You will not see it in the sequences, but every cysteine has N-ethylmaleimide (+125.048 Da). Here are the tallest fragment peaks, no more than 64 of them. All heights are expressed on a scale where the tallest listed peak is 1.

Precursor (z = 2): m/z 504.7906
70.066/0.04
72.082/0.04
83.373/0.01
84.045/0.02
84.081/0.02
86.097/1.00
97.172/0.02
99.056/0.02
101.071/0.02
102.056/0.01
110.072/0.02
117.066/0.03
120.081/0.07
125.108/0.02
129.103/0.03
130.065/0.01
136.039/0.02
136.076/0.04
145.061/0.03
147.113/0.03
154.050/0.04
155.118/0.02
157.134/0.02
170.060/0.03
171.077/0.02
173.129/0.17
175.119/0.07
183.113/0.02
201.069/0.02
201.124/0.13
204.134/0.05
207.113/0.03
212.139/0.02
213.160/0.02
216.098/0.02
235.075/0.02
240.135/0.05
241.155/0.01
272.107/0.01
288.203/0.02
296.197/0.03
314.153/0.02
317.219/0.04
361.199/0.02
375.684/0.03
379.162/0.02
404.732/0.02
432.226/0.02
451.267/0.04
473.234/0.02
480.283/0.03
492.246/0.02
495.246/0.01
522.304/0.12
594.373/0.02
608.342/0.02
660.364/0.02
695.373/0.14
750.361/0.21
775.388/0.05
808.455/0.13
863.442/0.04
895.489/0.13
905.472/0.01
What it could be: {"LSLSQYLGK": 0.99}
Formula: C46H77N11O14; Monoisotopic mass: 1007.5651 Da; Mass error: +1.5 ppm; Cleavages seen: 8 of 8; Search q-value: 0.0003; From protein: thioredoxin-dependent peroxiredoxin (Prx4, Q9V3Q4); Position in protein: 72-80; Protein's organism: Drosophila melanogaster; Neutral mass: 1007.567 Da; Order not fixed by the main ion series: none
What each peak is:
84.045 → imm(Q-NH3)
84.081 → imm(K-NH3)
86.097 → imm(L/I)
101.071 → imm(Q)
129.103 → y1-H2O
136.076 → imm(Y)
147.113 → y1
173.129 → a2
183.113 → b2-H2O
201.124 → b2
204.134 → y2
216.098 → int. SQ
296.197 → b3-H2O
317.219 → y3
379.162 → int. SQY
404.732 → y7++
480.283 → y4
492.246 → int. LSQY
608.342 → y5
695.373 → y6
808.455 → y7
895.489 → y8

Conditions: The sample is from Drosophila melanogaster. Sample details: strain: S2R+; material: cells; genotype: control knockdown (lacZ dsRNA). enzyme=trypsin. Fragmentation by HCD; spectra measured on Q Exactive Plus.